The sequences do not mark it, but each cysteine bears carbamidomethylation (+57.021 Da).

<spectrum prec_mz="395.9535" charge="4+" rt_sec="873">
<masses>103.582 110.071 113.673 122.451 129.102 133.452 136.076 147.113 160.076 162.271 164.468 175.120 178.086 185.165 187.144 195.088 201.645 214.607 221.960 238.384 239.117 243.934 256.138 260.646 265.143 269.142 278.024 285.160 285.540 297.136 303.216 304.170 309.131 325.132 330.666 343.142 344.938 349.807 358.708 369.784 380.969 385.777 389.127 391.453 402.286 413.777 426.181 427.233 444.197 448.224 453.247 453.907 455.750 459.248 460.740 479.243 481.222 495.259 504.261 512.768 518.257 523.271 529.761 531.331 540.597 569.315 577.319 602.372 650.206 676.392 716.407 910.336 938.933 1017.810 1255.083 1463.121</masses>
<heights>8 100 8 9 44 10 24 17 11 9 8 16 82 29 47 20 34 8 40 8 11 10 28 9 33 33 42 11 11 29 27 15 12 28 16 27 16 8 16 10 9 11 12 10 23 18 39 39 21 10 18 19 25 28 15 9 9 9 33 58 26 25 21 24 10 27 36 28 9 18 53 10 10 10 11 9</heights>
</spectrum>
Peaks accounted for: y1 at 147.113; y2 at 303.216; y3 at 402.286; y3++ at 201.645; y4 at 531.331; y5 at 602.372; y6 at 716.407; y6++ at 358.708; y7++ at 427.233; y7+++ at 285.160; y8++ at 455.750; y8+++ at 304.170; y9++ at 512.768; y10++ at 569.315; y12+++ at 459.248; b2 at 343.142; b3 at 444.197; y1-H2O at 129.102; y9-NH3++ at 504.261; b2-H2O at 325.132; b3-H2O at 426.181; b8-H2O++ at 481.222; a1 at 178.086; prec-H2O++++ at 391.453; int. GH at 195.088; int. HT at 239.117; int. NGH at 309.131; immonium H at 110.071; immonium Y at 136.076
Leading candidate: (ac)-YHTINGHNAEVRK [0.99]
PTMs: acetylation on the N-terminus; Matched intensity: 53%; Bond coverage: 12 of 12; Source protein: Heterogeneous nuclear ribonucleoproteins A2/B1 (HNRNPA2B1, P22626); Organism: Homo sapiens

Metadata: Organism(s): Homo sapiens. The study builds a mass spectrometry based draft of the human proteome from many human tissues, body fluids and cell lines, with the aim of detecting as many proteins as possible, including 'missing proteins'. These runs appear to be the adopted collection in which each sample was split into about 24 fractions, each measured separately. The protease here was trypsin. Precursors were fragmented using HCD.